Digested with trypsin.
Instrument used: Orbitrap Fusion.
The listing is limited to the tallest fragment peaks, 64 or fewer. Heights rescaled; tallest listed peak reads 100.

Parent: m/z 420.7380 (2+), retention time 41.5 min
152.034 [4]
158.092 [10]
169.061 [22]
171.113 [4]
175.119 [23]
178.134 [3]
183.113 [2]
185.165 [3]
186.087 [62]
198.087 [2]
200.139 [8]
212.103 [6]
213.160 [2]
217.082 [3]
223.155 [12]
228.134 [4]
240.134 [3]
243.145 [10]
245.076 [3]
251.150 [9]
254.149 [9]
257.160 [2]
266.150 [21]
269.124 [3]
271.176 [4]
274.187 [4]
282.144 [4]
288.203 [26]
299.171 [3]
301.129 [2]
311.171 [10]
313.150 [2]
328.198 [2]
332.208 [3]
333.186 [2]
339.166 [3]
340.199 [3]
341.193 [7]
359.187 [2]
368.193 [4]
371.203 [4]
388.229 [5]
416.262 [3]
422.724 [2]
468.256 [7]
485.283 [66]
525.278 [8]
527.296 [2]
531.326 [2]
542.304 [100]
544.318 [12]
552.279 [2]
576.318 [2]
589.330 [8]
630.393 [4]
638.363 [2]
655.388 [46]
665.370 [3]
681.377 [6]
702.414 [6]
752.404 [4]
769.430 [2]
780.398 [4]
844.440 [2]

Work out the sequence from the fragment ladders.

The 2+ precursor ion, m/z 420.7380, has neutral mass 839.461 Da.

With water plus a proton (19.018) as the starting point, the y ladder from the C-terminus reads:
y1 175.119: +156.101 = R
y2 274.187: +99.068 = V
y3 388.229: +114.042 = N
y4 485.283: +97.054 = P
y5 542.304: +57.021 = G
y6 655.388: +113.084 = L/I
y7 769.430: +114.042 = N
The whole peptide (MH+) lies 71.04 above the last y ion, matching A

The b ladder begins at 1.007 (a proton) and is read from the N-terminus:
b2 186.087: +185.080 = a gap that fits A + N, or G + Q (order open)
b3 299.171: +113.084 = L/I

ANLGPNVR matches; calculated mass 839.461 Da. These steps cannot tell L from I.

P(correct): 0.99
Peak labels:
175.119	y1
274.187	y2
388.229	y3
485.283	y4
243.145	y4^2
542.304	y5
655.388	y6
328.198	y6^2
769.430	y7
186.087	b2
299.171	b3
257.160	y2-17
371.203	y3-17
468.256	y4-17
525.278	y5-17
638.363	y6-17
752.404	y7-17
169.061	b2-17
282.144	b3-17
339.166	b4-17
158.092	a2
271.176	a3
171.113	internal-LG
200.139	internal-NL-28
212.103	internal-PN
228.134	internal-NL
269.124	internal-GPN
311.171	internal-PNV
368.193	internal-GPNV